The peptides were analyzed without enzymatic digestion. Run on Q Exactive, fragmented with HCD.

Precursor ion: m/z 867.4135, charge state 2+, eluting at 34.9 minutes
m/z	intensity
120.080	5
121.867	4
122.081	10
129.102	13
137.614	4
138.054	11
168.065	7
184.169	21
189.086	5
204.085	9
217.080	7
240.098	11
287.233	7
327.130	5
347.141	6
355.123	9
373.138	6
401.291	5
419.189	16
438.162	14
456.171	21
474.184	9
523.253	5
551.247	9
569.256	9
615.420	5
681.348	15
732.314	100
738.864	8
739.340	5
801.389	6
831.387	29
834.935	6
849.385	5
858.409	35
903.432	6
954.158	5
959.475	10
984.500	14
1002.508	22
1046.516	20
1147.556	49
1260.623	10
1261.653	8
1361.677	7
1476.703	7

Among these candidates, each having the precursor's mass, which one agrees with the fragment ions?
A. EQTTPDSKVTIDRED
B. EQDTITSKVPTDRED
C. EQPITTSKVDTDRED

EQDTITSKVPTDRED, listed as B. The b and y ions that match come to 3 for A, 15 for B and 3 for C.

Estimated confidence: almost certain, 99%
Annotation: y3 419.19, y6 732.31, y7 831.39, y8 959.48, y9 1046.52, y10 1147.56, y11 1260.62, y12 1361.68, y12^2+ 681.35, y13 1476.70, y13^2+ 738.86, b3 373.14, b4 474.18, b8 903.43, b9 1002.51, b2-H2O 240.10, b3-H2O 355.12, b4-H2O 456.17, b5-H2O 569.26, b9-H2O 984.50, parent-H2O^2+ 858.41, internal TS 189.09, internal DT 217.08